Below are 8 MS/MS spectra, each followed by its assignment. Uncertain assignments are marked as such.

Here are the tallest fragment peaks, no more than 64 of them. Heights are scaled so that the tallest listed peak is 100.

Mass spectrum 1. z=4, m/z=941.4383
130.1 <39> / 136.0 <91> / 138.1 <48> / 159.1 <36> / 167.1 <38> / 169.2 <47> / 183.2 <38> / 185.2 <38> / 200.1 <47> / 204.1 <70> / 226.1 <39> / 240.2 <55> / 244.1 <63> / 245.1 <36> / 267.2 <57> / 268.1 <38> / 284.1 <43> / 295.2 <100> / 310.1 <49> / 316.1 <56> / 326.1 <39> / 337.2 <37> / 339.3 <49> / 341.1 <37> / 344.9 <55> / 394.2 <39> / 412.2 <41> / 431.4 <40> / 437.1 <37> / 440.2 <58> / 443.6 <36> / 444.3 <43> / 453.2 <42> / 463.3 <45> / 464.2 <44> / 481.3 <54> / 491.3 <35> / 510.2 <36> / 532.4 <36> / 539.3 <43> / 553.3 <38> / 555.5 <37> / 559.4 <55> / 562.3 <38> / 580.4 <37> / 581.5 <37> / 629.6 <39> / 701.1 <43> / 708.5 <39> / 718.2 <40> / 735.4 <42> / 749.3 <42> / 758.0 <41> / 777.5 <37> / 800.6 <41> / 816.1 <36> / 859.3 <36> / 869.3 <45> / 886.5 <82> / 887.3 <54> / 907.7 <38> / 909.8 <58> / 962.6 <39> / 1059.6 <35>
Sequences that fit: not identified

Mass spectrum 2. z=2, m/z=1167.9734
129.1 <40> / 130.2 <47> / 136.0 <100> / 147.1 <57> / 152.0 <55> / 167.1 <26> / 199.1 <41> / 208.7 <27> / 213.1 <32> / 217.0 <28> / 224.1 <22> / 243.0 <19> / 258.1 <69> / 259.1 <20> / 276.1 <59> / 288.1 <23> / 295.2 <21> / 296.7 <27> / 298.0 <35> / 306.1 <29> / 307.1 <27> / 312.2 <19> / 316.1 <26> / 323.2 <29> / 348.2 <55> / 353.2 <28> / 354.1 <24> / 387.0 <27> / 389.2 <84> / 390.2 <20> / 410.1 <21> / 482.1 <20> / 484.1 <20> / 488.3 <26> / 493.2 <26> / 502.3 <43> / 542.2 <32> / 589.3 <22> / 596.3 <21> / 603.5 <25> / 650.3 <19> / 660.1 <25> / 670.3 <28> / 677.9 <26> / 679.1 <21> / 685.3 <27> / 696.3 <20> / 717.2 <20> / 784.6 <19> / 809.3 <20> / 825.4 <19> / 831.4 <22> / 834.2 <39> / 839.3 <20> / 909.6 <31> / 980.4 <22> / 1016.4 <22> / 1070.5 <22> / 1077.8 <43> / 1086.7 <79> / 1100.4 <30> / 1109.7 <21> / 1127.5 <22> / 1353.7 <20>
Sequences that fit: unidentified

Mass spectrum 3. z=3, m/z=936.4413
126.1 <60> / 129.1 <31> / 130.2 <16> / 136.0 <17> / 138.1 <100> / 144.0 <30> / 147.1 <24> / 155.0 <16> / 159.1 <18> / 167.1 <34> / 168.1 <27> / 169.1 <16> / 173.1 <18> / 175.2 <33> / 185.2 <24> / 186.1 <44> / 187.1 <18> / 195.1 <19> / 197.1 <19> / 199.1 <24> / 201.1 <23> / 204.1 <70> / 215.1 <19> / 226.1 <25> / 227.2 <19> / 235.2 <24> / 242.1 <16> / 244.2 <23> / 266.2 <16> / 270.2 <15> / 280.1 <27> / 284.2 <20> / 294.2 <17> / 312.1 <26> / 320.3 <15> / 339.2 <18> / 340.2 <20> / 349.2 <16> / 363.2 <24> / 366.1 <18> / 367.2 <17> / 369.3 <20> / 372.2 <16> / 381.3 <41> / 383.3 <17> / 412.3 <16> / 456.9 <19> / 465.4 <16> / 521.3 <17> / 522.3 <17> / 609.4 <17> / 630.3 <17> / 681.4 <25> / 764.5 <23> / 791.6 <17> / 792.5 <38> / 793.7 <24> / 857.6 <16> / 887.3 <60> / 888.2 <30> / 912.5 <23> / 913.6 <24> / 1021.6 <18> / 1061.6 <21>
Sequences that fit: not identified

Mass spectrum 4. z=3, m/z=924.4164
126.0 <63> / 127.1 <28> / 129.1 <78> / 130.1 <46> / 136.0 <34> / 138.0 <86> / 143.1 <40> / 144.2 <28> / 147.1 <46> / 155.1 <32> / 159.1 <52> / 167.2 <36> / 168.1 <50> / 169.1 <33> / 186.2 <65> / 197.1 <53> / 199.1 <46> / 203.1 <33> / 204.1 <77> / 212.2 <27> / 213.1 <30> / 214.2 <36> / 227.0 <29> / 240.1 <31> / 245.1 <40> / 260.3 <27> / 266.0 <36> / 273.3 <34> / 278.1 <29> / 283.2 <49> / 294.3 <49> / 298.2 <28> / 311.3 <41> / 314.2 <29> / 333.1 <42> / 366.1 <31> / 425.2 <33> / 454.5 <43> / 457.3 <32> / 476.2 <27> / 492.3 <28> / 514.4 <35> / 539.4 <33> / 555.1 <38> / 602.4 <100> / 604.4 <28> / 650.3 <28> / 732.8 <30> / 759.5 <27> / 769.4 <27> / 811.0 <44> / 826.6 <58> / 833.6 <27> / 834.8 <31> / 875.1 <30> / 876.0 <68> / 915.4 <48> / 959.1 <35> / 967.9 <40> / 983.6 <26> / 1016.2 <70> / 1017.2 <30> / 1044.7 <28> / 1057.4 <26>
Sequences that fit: no confident match

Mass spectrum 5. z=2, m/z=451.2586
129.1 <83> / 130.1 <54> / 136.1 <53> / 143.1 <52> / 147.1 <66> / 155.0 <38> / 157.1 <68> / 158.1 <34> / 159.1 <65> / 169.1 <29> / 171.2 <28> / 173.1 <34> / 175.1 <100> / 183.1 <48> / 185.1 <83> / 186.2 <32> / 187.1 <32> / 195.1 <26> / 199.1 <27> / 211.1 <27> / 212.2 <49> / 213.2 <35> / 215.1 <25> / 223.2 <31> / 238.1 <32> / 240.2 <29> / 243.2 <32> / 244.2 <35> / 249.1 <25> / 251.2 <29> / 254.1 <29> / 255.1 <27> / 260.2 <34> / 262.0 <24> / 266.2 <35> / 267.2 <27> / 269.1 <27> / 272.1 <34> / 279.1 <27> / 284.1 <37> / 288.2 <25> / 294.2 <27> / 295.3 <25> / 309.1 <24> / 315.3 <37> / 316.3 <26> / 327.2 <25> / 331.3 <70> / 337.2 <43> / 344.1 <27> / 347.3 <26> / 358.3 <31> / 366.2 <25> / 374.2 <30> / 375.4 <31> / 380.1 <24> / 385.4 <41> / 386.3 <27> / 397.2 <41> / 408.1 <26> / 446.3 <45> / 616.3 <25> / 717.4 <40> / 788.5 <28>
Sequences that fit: none found

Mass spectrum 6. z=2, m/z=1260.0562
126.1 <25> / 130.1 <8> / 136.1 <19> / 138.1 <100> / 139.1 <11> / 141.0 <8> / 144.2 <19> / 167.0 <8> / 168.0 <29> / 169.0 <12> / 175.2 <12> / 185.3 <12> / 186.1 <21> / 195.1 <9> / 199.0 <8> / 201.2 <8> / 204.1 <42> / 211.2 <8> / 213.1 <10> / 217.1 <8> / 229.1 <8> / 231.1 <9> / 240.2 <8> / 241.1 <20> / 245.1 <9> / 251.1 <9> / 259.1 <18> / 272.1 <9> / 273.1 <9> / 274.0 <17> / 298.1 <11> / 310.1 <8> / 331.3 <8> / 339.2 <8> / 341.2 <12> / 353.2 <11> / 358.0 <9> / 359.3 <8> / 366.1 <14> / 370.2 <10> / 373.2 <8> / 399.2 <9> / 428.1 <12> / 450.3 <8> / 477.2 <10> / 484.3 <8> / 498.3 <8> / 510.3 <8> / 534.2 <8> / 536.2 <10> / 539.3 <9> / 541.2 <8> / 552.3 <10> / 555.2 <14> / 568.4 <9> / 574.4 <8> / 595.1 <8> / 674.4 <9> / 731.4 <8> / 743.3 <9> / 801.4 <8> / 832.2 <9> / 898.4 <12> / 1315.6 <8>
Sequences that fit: not identified

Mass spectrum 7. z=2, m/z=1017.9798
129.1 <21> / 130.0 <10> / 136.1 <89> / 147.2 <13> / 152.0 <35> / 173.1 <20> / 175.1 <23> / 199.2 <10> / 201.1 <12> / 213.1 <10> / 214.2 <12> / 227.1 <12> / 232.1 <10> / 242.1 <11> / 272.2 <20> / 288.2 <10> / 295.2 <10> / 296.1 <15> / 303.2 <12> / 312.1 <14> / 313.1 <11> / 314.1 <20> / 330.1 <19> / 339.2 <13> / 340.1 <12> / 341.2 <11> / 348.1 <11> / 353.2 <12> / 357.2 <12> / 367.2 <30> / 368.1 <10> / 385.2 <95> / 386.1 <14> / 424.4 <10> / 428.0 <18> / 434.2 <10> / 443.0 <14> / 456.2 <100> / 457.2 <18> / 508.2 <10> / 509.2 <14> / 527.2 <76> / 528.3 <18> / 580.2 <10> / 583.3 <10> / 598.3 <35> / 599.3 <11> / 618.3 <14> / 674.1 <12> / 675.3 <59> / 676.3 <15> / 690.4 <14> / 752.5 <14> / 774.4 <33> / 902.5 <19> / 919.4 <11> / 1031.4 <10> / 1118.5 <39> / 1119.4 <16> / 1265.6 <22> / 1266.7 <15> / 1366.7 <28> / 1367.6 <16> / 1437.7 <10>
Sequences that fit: {"[-17.0265]-QTTAAAAATFSEQVGGGSGGAGR": 0.99}
Molecular formula: C83H131N27O33; Theoretical neutral mass: 2033.9403 Da; Mass error: +2.4 ppm; Order taken from the database: Q1-T2, G16-G20
Interpreted peaks: 456.2 = b5+; 385.2 = b4+; 527.2 = b6+; 675.3 = y9+; 1118.5 = y13+; 598.3 = b7+; 774.4 = y10+; 367.2 = b4-H2O+; 1366.7 = y15+; 175.1 = y1+; 1265.6 = y14+; 314.1 = b3+; 902.5 = y11+; 528.3 = b6+ 13C; 457.2 = b5+ 13C; 1367.6 = y15+ 13C; 1119.4 = y13+ 13C; 1266.7 = y14+ 13C; 676.3 = y9+ 13C; 296.1 = b3-H2O+; 618.3 = y8+; 386.1 = b4+ 13C; 509.2 = b6-H2O+; 752.5 = b9-H2O+; 303.2 = y3+; 214.2 = y2-H2O+; 357.2 = a4+; 599.3 = b7+ 13C; 1437.7 = y16+; 232.1 = y2+; 213.1 = b2+; 580.2 = b7-H2O+; 1031.4 = y12+

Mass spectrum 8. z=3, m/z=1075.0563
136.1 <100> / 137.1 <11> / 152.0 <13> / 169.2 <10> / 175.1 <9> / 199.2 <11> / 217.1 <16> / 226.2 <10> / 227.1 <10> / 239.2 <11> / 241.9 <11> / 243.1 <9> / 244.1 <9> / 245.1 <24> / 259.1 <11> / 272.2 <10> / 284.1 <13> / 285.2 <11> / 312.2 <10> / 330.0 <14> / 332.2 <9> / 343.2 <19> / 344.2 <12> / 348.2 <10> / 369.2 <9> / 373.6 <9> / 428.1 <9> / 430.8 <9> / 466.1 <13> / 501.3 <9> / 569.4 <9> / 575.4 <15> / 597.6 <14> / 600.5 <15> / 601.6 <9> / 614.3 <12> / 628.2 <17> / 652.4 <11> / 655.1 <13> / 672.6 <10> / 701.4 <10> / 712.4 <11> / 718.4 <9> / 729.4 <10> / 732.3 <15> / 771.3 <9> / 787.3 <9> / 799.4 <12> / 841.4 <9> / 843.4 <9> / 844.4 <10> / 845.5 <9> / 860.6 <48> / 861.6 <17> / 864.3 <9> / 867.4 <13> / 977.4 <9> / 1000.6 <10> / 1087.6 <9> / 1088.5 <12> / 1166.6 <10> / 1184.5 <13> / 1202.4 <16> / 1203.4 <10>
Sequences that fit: {"DEVFHTDQDDPS[+79.9663]S[+79.9663]S[+79.9663]DDEGM[+15.9949]PYTRPVK": 0.98}
Molecular formula: C124H186N33O60P3S; Theoretical neutral mass: 3222.1451 Da; Mass error: +0.6 ppm; Order taken from the database: D1-E2, V3-T6, Q8-D9, P11-M19, P20-Y21, T22-R23, P24-K26
Interpreted peaks: 136.1 = imm. Y; 860.6 = y7+; 245.1 = b2+; 343.2 = y3+; 861.6 = y7+ 13C; 217.1 = a2+; 1202.4 = b10+; 600.5 = y5+; 1184.5 = b10-H2O+; 844.4 = b7+; 1203.4 = b10+ 13C; 729.4 = b6+; 1087.6 = b9+; 430.8 = y7++

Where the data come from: The specimen is from Mus musculus. Source instrument: Orbitrap Fusion Lumos. The fragment scans are low resolution (about ±0.5 m/z).